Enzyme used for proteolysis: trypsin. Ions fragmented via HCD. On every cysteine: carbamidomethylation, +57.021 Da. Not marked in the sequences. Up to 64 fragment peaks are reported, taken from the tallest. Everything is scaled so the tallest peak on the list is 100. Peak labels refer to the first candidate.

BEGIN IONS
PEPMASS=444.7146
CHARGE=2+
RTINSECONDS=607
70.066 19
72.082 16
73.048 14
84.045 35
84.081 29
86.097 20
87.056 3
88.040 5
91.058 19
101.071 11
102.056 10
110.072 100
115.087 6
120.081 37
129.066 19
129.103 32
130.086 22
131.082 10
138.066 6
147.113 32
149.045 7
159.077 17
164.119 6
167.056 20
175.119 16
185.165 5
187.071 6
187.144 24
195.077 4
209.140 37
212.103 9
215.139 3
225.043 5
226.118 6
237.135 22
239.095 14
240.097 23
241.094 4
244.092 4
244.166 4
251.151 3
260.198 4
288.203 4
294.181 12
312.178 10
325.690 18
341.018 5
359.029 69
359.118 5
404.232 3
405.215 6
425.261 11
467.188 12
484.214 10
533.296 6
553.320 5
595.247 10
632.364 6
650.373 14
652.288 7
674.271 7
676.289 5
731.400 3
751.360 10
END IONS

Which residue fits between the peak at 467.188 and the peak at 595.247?
The separation is 128.059, consistent with glutamine (Q) at residue mass 128.059.

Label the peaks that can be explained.
y1 +K = 147.11 | y2 +F = 294.18 | y5 +DDQ = 652.29 | y6 +V = 751.36 | b2 +HV = 237.14 | b4 +DD = 467.19 | b5 +Q = 595.25 | y1-H2O = 129.10 | y1-NH3 = 130.09 | y3-H2O = 404.23 | y3-NH3 = 405.22 | a2 = 209.14 | int DDQ = 359.12 | Imm-V = 72.08 | Imm-Q-NH3 = 84.05 | Imm-K-NH3 = 84.08 | Imm-D = 88.04 | Imm-Q = 101.07 | Imm-H = 110.07 | Imm-F = 120.08

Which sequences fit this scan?
1. HVDDQFK - 99%

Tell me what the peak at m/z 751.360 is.
Identity of m/z 751.360: y6 - the last 6 residues (VDDQFK), charge 1+.

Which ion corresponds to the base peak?
The signal at m/z 110.072 is annotated Imm-H: the immonium ion of histidine.

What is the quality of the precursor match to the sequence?
The computed m/z is 444.7141; the error is therefore +1.0 ppm.